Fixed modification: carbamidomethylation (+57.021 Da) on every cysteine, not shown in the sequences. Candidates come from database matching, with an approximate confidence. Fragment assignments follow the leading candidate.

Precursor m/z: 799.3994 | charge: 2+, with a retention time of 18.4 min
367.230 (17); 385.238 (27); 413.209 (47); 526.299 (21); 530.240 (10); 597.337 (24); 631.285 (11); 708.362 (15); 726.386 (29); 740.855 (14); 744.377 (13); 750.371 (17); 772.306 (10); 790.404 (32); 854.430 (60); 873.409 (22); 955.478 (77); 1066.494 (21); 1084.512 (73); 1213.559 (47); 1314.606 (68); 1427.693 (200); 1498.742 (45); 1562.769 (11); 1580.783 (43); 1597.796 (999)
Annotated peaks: 413.209 y3, 526.299 y4, 597.337 y5, 854.430 y7, 955.478 y8, 1084.512 y9, 1213.559 y10, 1314.606 y11, 1427.693 y12, 1498.742 y13, 385.238 b4, 744.377 b7, 873.409 b8, 708.362 y6-NH3, 1066.494 y9-H2O, 740.855 y13-H2O++, 367.230 b4-H2O, 790.404 precursor-H2O++, 1597.796 precursor
Possible peptides:
  VALTEETEQAIHEK 99%
Error: -9.6 ppm; Bond coverage: 11 of 13; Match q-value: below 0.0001; Protein match: Mitochondrial K+-H+ exchange-related-domain-containing protein (PDIGIT_LOCUS338, A0A9W4XG48); Protein positions: 316-329; Precursor neutral mass: 1596.784 Da; Residues whose order the peaks leave open: H12-K14

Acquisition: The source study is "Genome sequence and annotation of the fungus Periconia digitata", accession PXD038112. This sample is of Periconia digitata origin. Sample conditions: strain: Y3 (CNCM I-4278); material: mycelium. The digestion used trypsin. The experiment used timsTOF Pro as its mass spectrometer.